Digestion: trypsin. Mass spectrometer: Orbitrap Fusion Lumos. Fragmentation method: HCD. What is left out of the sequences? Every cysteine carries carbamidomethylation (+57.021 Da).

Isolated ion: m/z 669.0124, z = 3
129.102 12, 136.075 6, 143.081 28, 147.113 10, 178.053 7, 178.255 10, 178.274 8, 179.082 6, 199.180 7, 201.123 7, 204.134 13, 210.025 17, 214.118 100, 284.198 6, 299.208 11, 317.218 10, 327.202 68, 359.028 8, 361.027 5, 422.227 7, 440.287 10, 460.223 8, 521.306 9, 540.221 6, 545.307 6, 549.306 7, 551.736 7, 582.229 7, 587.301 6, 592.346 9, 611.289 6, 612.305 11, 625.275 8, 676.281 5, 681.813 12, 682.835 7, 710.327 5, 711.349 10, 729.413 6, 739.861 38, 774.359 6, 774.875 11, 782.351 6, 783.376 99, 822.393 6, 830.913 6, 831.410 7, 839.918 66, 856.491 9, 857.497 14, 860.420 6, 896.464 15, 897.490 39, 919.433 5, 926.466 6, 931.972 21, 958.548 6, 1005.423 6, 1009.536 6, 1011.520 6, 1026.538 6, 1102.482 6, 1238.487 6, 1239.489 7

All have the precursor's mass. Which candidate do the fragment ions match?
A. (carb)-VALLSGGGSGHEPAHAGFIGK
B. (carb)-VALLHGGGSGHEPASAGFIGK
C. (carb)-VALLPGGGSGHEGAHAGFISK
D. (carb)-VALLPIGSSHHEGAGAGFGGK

The answer is A. A count of matched b and y ions gives 18 for A, 13 for B, 9 for C and 10 for D.

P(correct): 85%
Annotation: 147.113 -> y(1), 204.134 -> y(2), 317.218 -> y(3), 521.306 -> y(5), 592.346 -> y(6), 897.490 -> y(9), 1026.538 -> y(10), 682.835 -> y(14)(2+), 711.349 -> y(15)(2+), 739.861 -> y(16)(2+), 783.376 -> y(17)(2+), 839.918 -> y(18)(2+), 896.464 -> y(19)(2+), 931.972 -> y(20)(2+), 143.081 -> b(1), 214.118 -> b(2), 327.202 -> b(3), 440.287 -> b(4), 129.102 -> y(1)-H2O, 830.913 -> y(18)-H2O(2+), 831.410 -> y(18)-NH3(2+), 299.208 -> a(3), 201.123 -> int(LS)